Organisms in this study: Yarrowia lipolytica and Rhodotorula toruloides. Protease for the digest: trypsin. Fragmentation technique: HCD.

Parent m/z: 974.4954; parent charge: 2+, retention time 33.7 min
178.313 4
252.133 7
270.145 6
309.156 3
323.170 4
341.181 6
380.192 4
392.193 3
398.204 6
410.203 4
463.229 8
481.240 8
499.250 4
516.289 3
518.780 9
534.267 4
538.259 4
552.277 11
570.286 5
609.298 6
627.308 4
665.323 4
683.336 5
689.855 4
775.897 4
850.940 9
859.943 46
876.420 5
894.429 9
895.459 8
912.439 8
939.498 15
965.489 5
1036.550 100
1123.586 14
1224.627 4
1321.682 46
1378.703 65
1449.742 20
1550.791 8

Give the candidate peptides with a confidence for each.
1) ASAPATAGPTSPPPASAGAGGVR (confidence 99%)

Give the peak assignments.
internal PAT-H2O (252.13) | internal PAT (270.15) | b4-H2O (309.16) | internal APAT (341.18) | b5-H2O (380.19) | b5 (398.20) | b6-H2O (481.24) | b6 (499.25) | y6 (516.29) | y12^2+ (518.78) | b7-H2O (552.28) | b7 (570.29) | b8-H2O (609.30) | b8 (627.31) | y16^2+ (689.86) | y18^2+ (775.90) | y20-H2O^2+ (850.94) | y20^2+ (859.94) | b11-H2O (894.43) | y21^2+ (895.46) | b11 (912.44) | y11 (939.50) | parent-H2O^2+ (965.49) | y12 (1036.55) | y13 (1123.59) | y14 (1224.63) | y15 (1321.68) | y16 (1378.70) | y17 (1449.74) | y18 (1550.79)

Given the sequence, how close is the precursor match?
theoretical_mz=974.4978; error=-2.4 ppm.

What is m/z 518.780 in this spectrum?
m/z: 518.780 | Ion: y12^2+ | Description: the last 12 residues (PPPASAGAGGVR), charge 2+

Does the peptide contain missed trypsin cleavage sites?
None.

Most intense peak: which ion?
m/z 1036.550 is y12: the last 12 residues (PPPASAGAGGVR), charge 1+.